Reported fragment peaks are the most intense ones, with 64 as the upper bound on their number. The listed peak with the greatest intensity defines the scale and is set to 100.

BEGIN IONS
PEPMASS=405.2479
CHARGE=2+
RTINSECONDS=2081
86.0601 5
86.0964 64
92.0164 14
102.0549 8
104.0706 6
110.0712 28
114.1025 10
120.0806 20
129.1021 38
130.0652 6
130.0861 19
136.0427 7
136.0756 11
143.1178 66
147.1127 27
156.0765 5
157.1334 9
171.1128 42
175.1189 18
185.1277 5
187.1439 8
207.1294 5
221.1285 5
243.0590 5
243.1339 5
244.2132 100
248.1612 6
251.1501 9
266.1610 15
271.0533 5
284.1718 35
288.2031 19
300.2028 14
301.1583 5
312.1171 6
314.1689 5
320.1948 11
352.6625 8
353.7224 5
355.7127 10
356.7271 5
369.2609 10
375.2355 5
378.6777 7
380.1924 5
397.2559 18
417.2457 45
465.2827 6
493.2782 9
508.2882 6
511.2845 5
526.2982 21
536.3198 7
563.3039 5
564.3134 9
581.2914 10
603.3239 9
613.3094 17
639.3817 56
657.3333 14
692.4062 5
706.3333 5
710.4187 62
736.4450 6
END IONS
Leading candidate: LGIELHK [85%]; alternatively IGLELHK [15%]
The I/L forms fit the peaks equally well.
Modified residues: none
Formula: C37H64N10O10
Calculated mass: 808.4807 Da
Precursor error: +0.7 ppm
Share of listed intensity explained: 45%
Backbone bonds with an ion: 5 of 6
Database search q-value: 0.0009
Observed mass: 808.481 Da
Residues the ladder does not order: L1-G2
Assignments (first sequence):
m/z 147.1127: y1
m/z 284.1718: y2
m/z 397.2559: y3
m/z 526.2982: y4
m/z 639.3817: y5
m/z 320.1948: y5^2
m/z 171.1128: b2
m/z 129.1021: y1-H2O
m/z 130.0861: y1-NH3
m/z 266.1610: y2-H2O
m/z 508.2882: y4-H2O
m/z 143.1178: a2
m/z 380.1924: internal ELH
m/z 493.2782: internal IELH
m/z 86.0964: Imm-L/I
m/z 102.0549: Imm-E
m/z 110.0712: Imm-H

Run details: The sample comes from Entamoeba histolytica HM-1:IMSS. The study asks which proteins bind the Rho small GTPase EhRacM, a negative regulator of macropinocytosis in Entamoeba histolytica. HA-tagged EhRacM and an empty HA vector (mock) were expressed in trophozoites, crosslinked, and immunoprecipitated with anti-HA. Three independent co-IP pairs were analysed by shotgun proteomics. Sample details: strain: HM-1:IMSS; material: trophozoites; genotype: empty vector (pEhEx-HA mock); treatment: DSP crosslinking; medium: BIS medium; extract: anti-HA co-immunoprecipitation eluate. Proteins were subjected to digestion with trypsin. Spectrometer: Orbitrap Fusion Lumos.